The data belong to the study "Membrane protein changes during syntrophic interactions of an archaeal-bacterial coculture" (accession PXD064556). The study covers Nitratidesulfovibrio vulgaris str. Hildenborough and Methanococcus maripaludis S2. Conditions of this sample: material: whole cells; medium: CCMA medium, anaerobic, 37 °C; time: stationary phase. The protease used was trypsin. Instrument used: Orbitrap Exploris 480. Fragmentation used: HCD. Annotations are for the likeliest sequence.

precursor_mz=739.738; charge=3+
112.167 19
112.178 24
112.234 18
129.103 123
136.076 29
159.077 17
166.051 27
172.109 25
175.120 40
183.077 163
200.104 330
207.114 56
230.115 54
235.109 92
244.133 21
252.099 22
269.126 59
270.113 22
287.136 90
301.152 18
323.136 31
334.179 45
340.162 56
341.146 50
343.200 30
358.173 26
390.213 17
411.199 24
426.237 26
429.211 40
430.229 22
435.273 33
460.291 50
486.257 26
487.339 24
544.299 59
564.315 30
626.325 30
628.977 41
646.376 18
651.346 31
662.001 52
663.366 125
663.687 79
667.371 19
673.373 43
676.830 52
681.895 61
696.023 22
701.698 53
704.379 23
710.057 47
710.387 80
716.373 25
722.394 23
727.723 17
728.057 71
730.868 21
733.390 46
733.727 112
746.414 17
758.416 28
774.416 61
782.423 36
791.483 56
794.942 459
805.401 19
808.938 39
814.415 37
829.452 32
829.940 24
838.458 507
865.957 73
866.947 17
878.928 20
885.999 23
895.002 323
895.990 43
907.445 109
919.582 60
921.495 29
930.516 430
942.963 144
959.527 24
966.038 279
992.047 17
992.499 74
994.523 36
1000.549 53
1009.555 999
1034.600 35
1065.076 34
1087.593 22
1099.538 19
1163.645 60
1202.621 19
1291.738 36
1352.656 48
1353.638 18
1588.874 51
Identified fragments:
1009.555,y18(2+)
838.458,y14(2+)
794.942,y13(2+)
930.516,y16(2+)
200.104,b2
895.002,y15(2+)
966.038,y17(2+)
183.077,b2-NH3
733.727,p-H2O(3+)
287.136,b3
681.895,y11(2+)
1163.645,y9
919.582,y7
269.126,b3-H2O
340.162,b4-H2O
791.483,y6
230.115,int. SAA
1000.549,y18-H2O(2+)
1588.874,y13
341.146,b4-NH3
460.291,y7(2+)
673.373,y11-NH3(2+)
429.211,b5
175.120,y1
1291.738,y10
1034.600,y8
1065.076,y19-NH3(2+)
435.273,y3
829.452,y14-H2O(2+)
343.200,int. SAAL
564.315,y4
358.173,b4
426.237,int. PEAK
172.109,a2
411.199,b5-H2O
829.940,y14-NH3(2+)
885.999,y15-H2O(2+)
270.113,b3-NH3
646.376,y10(2+)
159.077,int. SA
746.414,y12(2+)
Rank 1: AQSAALSPEAKEDKKVEFIR (99%)
PTMs: none
Formula: C97H161N27O32
Source protein: Outer membrane protein OmpH, putative (DVU_2370, Q729I1)
Position in protein: 75-94
Precursor neutral mass: 2216.192 Da